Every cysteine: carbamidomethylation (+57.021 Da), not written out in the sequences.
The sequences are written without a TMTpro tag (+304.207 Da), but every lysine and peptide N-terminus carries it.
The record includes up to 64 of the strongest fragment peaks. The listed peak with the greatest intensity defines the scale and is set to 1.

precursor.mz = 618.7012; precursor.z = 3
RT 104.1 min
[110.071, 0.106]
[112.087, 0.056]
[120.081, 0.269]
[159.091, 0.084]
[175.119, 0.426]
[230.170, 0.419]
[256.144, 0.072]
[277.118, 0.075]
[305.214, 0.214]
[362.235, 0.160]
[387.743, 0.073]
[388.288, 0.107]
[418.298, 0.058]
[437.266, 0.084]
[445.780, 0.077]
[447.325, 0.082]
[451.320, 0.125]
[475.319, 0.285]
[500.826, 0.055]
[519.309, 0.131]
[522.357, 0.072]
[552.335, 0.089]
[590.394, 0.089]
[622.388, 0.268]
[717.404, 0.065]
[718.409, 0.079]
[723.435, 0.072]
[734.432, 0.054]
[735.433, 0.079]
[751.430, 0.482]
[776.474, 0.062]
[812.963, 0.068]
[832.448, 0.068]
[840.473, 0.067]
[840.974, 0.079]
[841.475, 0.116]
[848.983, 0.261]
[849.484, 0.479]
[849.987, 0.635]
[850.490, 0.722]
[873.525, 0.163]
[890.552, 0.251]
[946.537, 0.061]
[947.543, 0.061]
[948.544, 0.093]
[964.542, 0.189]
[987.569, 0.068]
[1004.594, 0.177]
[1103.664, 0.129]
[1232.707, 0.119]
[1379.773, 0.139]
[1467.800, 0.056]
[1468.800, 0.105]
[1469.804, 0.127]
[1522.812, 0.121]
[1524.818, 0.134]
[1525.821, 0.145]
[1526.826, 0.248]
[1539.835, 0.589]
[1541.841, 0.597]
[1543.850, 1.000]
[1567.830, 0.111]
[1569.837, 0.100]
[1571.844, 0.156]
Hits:
#1 GLFEVNPWKR	almost certain
Protein: Adipocyte plasma membrane-associated protein (APMAP, Q9HDC9)
Protein positions: 171-180
Taxon: Homo sapiens
Neutral mass: 1853.082 Da
Assignments:
* 112.09 = immonium R-NH3
* 120.08 = immonium F
* 159.09 = immonium W
* 175.12 = y1
* 305.21 = whole tag
* 362.24 = b1
* 437.27 = y4-NH3++
* 445.78 = y4++
* 447.33 = a2
* 475.32 = b2
* 552.34 = y6++
* 590.39 = y2-NH3
* 622.39 = b3
* 723.44 = a4
* 751.43 = b4
* 776.47 = y3-NH3
* 873.53 = y4-NH3
* 890.55 = y4
* 946.54 = b6-H2O
* 947.54 = b6-H2O isotope
* 964.54 = b6
* 987.57 = y5-NH3
* 1004.59 = y5
* 1103.66 = y6
* 1232.71 = y7
* 1379.77 = y8

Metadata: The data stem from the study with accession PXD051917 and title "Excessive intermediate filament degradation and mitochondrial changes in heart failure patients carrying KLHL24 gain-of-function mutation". The sample originates from Homo sapiens. Cardiomyocytes were lysed in SDS, reduced, alkylated, digested with trypsin, labelled with TMTpro, pooled and split into 20 high-pH fractions. FFPE heart tissue was digested label-free. Both were run on nanoLC C18 with Orbitrap Exploris 480 DDA. Digestion of the proteins employed trypsin. Instrument used: Orbitrap Exploris 480. Fragmentation used: HCD.